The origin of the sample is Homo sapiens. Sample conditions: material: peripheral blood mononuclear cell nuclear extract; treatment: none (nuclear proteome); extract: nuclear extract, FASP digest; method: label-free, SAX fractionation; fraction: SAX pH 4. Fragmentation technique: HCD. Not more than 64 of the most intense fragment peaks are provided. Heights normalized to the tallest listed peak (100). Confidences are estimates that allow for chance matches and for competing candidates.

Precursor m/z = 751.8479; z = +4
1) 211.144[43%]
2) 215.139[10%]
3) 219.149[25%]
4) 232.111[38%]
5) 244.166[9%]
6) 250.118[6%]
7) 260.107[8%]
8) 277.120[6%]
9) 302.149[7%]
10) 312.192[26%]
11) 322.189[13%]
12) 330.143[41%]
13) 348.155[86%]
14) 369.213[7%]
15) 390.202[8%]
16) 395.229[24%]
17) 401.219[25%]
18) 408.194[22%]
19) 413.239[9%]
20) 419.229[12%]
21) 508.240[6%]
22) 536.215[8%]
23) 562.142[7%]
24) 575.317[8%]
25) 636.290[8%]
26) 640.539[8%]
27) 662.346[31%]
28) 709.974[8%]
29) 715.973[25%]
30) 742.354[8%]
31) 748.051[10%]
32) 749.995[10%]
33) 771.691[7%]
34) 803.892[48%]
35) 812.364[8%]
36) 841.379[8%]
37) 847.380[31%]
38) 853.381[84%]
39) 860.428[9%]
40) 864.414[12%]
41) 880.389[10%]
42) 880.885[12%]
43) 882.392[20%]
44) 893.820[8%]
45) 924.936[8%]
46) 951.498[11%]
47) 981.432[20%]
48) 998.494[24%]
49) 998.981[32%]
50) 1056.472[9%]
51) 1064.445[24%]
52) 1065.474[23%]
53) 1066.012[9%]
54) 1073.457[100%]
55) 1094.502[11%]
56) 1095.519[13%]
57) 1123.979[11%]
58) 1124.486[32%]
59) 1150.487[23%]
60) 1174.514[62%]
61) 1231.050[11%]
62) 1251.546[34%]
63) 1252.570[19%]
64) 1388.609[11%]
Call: EAFVPLTTPSSN[Deamidated]HSFHTGNDSDSGTLER
Assignment confidence: 99%
Mods: deamidation on N12 | Molecular formula: C127H190N36O49 | Matched intensity: 55% | Cleavages seen: 14 of 27 | From protein: Rho GTPase-activating protein 17 (ARHGAP17, Q68EM7)
Peak annotations:
| m/z | ion |
|---|---|
| 211.144 | int(PL) |
| 215.139 | int(LT) |
| 312.192 | int(PLT) |
| 330.143 | b3-H2O |
| 348.155 | b3 |
| 413.239 | int(PLTT) |
| 575.317 | y5 |
| 662.346 | y6 |
| 715.973 | y20³⁺ |
| 847.380 | y8-NH3 |
| 853.381 | y24³⁺ |
| 864.414 | y8 |
| 880.389 | y16²⁺ |
| 880.885 | y16²⁺ iso1 |
| 981.432 | y18²⁺ |
| 1064.445 | y20-H2O²⁺ |
| 1073.457 | y20²⁺ |
| 1123.979 | y21²⁺ |
| 1150.487 | y11 |
| 1174.514 | y22²⁺ |
| 1231.050 | y23²⁺ |
| 1251.546 | y12 |
| 1388.609 | y13 |